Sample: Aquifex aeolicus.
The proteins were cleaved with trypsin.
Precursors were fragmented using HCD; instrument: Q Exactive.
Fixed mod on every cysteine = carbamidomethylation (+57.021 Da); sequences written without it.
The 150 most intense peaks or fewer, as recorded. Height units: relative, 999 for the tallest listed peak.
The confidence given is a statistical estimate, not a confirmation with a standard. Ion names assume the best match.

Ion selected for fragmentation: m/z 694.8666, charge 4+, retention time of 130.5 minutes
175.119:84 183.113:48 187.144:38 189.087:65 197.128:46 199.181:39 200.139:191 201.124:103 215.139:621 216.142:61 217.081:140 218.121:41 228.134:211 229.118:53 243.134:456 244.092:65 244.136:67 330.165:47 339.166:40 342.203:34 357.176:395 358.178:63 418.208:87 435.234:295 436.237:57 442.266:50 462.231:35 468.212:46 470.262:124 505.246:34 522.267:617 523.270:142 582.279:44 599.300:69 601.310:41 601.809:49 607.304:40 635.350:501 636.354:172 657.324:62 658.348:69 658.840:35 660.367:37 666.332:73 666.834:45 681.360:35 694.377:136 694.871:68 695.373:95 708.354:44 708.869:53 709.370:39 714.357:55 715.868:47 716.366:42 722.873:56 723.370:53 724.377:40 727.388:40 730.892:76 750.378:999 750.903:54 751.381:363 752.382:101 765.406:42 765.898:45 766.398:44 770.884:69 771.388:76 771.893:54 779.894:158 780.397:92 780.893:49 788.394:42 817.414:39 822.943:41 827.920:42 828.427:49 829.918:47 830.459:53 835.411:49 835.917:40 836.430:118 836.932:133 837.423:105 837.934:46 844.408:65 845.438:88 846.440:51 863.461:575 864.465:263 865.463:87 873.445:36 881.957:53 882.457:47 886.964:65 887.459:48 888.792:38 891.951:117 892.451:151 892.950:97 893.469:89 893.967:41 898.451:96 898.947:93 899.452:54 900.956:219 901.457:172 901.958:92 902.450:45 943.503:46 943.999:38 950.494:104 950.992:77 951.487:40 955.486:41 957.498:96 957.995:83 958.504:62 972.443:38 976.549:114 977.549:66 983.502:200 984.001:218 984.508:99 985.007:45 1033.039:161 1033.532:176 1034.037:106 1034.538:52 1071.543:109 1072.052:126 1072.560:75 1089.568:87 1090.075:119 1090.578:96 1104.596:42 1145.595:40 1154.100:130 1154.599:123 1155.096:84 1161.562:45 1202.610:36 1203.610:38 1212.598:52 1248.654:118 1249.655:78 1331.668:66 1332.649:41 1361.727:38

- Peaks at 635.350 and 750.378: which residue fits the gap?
  The two peaks differ by 115.028; this matches aspartate (D), residue mass 115.027.

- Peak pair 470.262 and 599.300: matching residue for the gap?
  A residue mass of 129.043, that of glutamate (E), matches the observed gap of 129.038.

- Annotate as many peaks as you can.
  175.119: y1; 435.234: y3; 218.121: y3++; 522.267: y4; 635.350: y5; 750.378: y6; 863.461: y7; 976.549: y8; 1104.596: y9; 1248.654: y11; 1361.727: y12; 829.918: y14++; 898.451: y15++; 983.502: y17++; 1033.039: y18++; 1089.568: y19++; 1154.100: y20++; 845.438: y22+++; 243.134: b2; 357.176: b3; 470.262: b4; 599.300: b5; 708.354: b12++; 836.932: b15++; 900.956: b16++; 957.498: b17++; 1071.543: b19++; 418.208: y3-NH3; 505.246: y4-NH3; 1145.595: y20-NH3++; 339.166: b3-H2O; 582.279: b5-NH3; 827.920: b15-H2O++; 891.951: b16-H2O++; 892.451: b16-NH3++; 215.139: a2; 442.266: a4; 694.871: parent++++; 183.113: IS-H2O internal; 200.139: NL-CO internal; 201.124: IS internal; 228.134: NL internal; 229.118: LD internal; 244.092: EN internal; 342.203: EIV internal; 216.142: a2 M+1; 244.136: b2 M+1; 358.178: b3 M+1; 436.237: y3 M+1; 523.270: y4 M+1; 636.354: y5 M+1; 751.381: y6 M+1; 752.382: y6 M+2; 828.427: b15-H2O++ M+1; 864.465: y7 M+1; 865.463: y7 M+2; 892.950: b16-NH3++ M+1; 898.947: y15++ M+1; 899.452: y15++ M+2; 901.457: b16++ M+1; 901.958: b16++ M+2; 957.995: b17++ M+1; 958.504: b17++ M+2; 977.549: y8 M+1; 984.001: y17++ M+1; 984.508: y17++ M+2; 985.007: y17++ M+3; 1033.532: y18++ M+1; 1034.037: y18++ M+2; 1034.538: y18++ M+3; 1072.052: b19++ M+1; 1072.560: b19++ M+2; 1090.075: y19++ M+1; 1090.578: y19++ M+2; 1154.599: y20++ M+1; 1155.096: y20++ M+2; 1249.655: y11 M+1

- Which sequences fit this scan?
  * LENLEIVGIHCHIGSQILDISPYR [99%]

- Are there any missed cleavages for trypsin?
  Missed cleavages: none.

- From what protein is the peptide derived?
  Diaminopimelate decarboxylase (lysA, O67262), residues 193 to 216.

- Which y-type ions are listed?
  y1, y3, y4, y5, y6, y7, y8, y9, y11, y12, y14, y15, y17, y18, y19, y20 and y22.